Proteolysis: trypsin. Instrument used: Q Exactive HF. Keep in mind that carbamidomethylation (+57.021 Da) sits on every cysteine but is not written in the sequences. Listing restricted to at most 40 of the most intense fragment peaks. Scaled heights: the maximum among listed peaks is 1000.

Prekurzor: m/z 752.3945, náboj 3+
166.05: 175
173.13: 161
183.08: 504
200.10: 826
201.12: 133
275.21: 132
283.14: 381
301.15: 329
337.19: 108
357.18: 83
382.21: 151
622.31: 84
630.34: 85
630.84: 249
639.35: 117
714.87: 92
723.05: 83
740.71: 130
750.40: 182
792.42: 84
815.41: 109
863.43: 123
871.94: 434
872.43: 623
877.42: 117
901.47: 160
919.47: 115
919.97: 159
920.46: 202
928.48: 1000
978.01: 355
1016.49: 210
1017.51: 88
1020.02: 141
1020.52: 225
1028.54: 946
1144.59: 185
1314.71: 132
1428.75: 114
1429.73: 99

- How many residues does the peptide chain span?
  It contains 20 residues.

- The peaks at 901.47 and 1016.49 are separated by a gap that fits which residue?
  Gap of 115.02 observed, consistent with residue mass 115.03 for aspartate (D).

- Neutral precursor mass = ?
  Evaluating 3 × (m/z − 1.00728) gives 2254.162 Da.

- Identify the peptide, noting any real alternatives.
  AQTVINEANGLKDYVNSYKK
Certainty: secure, 99%
Lower-ranked matches: none in contention

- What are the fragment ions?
  173.13: internal TV-CO
183.08: b2-NH3
200.10: b2
201.12: internal TV
275.21: y2
283.14: b3-H2O
301.15: b3
357.18: internal INE
382.21: b4-H2O
622.31: y5-NH3
639.35: y5
714.87: y12 2+
750.40: y13 2+
863.43: y15-NH3 2+
871.94: y15 2+
872.43: y15 2+ 13C
901.47: y7
919.47: y16-H2O 2+
919.97: y16-NH3 2+
920.46: y16-NH3 2+ 13C
928.48: y16 2+
978.01: y17 2+
1016.49: y8
1020.02: y18-NH3 2+
1020.52: y18-NH3 2+ 13C
1028.54: y18 2+
1144.59: y9
1314.71: y11
1428.75: y12

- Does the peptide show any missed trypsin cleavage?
  Number missed: 2, directly after K12 and K19.

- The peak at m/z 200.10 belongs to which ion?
  The signal at m/z 200.10 corresponds to b2, namely the first 2 residues (AQ), charge 1+.